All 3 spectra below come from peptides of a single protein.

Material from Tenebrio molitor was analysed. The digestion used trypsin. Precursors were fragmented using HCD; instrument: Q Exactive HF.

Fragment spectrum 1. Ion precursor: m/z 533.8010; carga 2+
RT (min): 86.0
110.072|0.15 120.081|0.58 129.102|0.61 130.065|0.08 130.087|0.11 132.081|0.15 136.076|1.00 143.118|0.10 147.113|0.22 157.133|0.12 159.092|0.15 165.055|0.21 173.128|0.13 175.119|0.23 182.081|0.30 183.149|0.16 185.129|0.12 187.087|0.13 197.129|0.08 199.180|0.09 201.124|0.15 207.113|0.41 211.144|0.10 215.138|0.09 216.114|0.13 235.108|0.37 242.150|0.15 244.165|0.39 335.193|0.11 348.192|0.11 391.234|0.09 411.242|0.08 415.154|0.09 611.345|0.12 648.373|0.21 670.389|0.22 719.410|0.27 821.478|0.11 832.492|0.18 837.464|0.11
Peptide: YAIALGSFPK
How sure: 0.99
Other possibilities: none
Ions assigned: {"Imm-F": 120.081, "y1-H2O": 129.102, "y1-NH3": 130.087, "Imm-Y": 136.076, "y1": 147.113, "int AI-CO": 157.133, "int AI": 185.129, "a2": 207.113, "b2": 235.108, "int ALG": 242.150, "y2": 244.165, "b3": 348.192, "y3": 391.234, "y6": 648.373, "y7": 719.410, "y8": 832.492}

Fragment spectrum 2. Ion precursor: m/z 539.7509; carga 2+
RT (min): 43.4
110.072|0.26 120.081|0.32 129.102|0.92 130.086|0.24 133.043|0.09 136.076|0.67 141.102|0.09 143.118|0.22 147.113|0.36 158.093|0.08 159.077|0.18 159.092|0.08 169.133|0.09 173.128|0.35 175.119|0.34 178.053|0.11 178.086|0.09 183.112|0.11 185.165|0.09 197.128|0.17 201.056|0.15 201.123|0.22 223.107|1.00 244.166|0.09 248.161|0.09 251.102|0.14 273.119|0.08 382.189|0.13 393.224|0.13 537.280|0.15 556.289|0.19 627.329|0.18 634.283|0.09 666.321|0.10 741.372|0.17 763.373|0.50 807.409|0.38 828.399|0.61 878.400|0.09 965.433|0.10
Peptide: SYSNAYFAR
How sure: 0.99
Other possibilities: none
Ions assigned: {"Imm-F": 120.081, "Imm-Y": 136.076, "y1-NH3": 158.093, "y1": 175.119, "a2": 223.107, "b2": 251.102, "int SNA": 273.119, "y3": 393.224, "y4": 556.289, "y5": 627.329, "y6": 741.372, "y7": 828.399}

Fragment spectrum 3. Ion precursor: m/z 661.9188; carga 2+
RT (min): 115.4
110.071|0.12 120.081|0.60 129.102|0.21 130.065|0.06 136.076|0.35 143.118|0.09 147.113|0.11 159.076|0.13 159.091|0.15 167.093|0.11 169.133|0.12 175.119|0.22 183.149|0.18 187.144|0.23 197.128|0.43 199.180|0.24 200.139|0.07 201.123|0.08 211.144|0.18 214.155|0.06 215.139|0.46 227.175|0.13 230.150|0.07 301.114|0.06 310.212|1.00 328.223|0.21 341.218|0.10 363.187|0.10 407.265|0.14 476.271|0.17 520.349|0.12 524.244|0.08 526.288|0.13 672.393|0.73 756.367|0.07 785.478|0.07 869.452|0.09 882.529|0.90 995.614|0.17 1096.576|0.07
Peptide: LTILPLPVLTDK
How sure: 0.99
Other possibilities: none
Ions assigned: {"y1-H2O": 129.102, "y1": 147.113, "int LP-CO": 183.149, "a2": 187.144, "b2-H2O": 197.128, "int LP": 211.144, "b2": 215.139, "b3-H2O": 310.212, "b3": 328.223, "y3": 363.187, "int PLPV": 407.265, "y4": 476.271, "b5-H2O": 520.349, "int PVLTD": 526.288, "y6": 672.393, "y7": 785.478, "y8": 882.529, "y9": 995.614}
Looks chimeric with: IINILAEAFYR, charge 2, m/z 661.88; its peaks: y1 175.119, b2 227.175, b3 341.218, y6 756.367, y7 869.452, y9 1096.576

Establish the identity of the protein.
CRAL-TRIO domain-containing protein (GEV33_014313, A0A8J6GYJ0).